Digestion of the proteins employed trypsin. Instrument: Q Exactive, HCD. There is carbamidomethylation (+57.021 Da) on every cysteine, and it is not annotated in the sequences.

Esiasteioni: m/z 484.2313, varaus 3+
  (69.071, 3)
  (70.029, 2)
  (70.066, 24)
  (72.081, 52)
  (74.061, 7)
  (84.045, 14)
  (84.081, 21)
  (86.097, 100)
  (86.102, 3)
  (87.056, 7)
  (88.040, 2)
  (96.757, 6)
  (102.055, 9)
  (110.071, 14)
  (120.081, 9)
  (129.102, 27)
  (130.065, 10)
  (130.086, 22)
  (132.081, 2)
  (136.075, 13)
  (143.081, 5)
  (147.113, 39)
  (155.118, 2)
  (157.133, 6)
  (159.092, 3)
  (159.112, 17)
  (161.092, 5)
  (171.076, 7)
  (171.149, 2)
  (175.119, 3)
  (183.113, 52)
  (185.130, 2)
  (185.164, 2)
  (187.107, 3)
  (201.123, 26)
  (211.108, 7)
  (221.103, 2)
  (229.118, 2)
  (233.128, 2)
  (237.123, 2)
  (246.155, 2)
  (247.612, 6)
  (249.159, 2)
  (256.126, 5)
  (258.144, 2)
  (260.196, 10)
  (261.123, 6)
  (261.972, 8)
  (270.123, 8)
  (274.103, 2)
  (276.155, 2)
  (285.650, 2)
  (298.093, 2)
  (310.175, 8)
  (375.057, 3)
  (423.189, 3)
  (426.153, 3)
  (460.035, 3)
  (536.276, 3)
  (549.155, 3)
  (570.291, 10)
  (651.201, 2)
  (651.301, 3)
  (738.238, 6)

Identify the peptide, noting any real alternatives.
1) HCQINDLPYYK 0.99

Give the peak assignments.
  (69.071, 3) n/a
  (70.029, 2) n/a
  (70.066, 24) immonium P
  (72.081, 52) n/a
  (74.061, 7) y1 2+
  (84.045, 14) immonium Q-NH3
  (84.081, 21) immonium K-NH3
  (86.097, 100) immonium L/I
  (86.102, 3) n/a
  (87.056, 7) immonium N
  (88.040, 2) immonium D
  (96.757, 6) n/a
  (102.055, 9) n/a
  (110.071, 14) immonium H
  (120.081, 9) n/a
  (129.102, 27) y1-H2O
  (130.065, 10) n/a
  (130.086, 22) y1-NH3
  (132.081, 2) n/a
  (136.075, 13) immonium Y
  (143.081, 5) n/a
  (147.113, 39) y1
  (155.118, 2) n/a
  (157.133, 6) n/a
  (159.092, 3) n/a
  (159.112, 17) n/a
  (161.092, 5) n/a
  (171.076, 7) n/a
  (171.149, 2) n/a
  (175.119, 3) n/a
  (183.113, 52) n/a
  (185.130, 2) n/a
  (185.164, 2) n/a
  (187.107, 3) n/a
  (201.123, 26) internal-DL-CO
  (211.108, 7) n/a
  (221.103, 2) n/a
  (229.118, 2) internal-DL
  (233.128, 2) internal-PY-CO
  (237.123, 2) y3 2+
  (246.155, 2) n/a
  (247.612, 6) n/a
  (249.159, 2) n/a
  (256.126, 5) n/a
  (258.144, 2) n/a
  (260.196, 10) n/a
  (261.123, 6) internal-PY
  (261.972, 8) n/a
  (270.123, 8) b4 2+
  (274.103, 2) n/a
  (276.155, 2) n/a
  (285.650, 2) y4 2+
  (298.093, 2) b2
  (310.175, 8) y2
  (375.057, 3) n/a
  (423.189, 3) n/a
  (426.153, 3) b3
  (460.035, 3) n/a
  (536.276, 3) n/a
  (549.155, 3) n/a
  (570.291, 10) y4
  (651.201, 2) n/a
  (651.301, 3) n/a
  (738.238, 6) n/a

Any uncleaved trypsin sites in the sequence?
Zero missed sites.

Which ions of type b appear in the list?
b2, b3 and b4.

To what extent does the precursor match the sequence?
The calculated m/z is 484.2310, so the error is +0.7 ppm.